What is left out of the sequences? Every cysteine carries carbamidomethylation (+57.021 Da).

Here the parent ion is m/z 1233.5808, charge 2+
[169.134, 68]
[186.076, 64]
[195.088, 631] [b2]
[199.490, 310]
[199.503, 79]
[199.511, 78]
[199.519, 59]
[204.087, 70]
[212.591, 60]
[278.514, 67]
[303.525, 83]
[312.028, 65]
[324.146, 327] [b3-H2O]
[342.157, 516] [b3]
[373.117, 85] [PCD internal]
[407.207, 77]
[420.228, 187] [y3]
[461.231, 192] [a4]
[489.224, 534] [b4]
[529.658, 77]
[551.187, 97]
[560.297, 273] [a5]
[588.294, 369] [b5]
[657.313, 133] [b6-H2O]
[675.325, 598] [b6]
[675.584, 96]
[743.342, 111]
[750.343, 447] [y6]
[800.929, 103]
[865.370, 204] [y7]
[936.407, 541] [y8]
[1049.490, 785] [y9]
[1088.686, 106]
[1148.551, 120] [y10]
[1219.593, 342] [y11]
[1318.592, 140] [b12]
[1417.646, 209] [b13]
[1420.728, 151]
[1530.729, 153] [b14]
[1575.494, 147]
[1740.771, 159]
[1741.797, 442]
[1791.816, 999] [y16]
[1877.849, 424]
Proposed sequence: HGFFVSPCDSLAVIADNTDCIK (99%)
Calculated mass: 2465.1355 Da
Mass error: +4.7 ppm
Matched intensity: 72%
Cleavages seen: 12 of 21
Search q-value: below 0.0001
Protein: phosphoglucomutase (alpha-D-glucose-1,6-bisphosphate-dependent) (A0A5K4FE41)
Organism: Schistosoma mansoni
Observed mass: 2465.147 Da

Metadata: organism=Schistosoma mansoni. Sample conditions: material: esophageal fragment; time: adult, 45 days after mouse infection. enzyme=trypsin.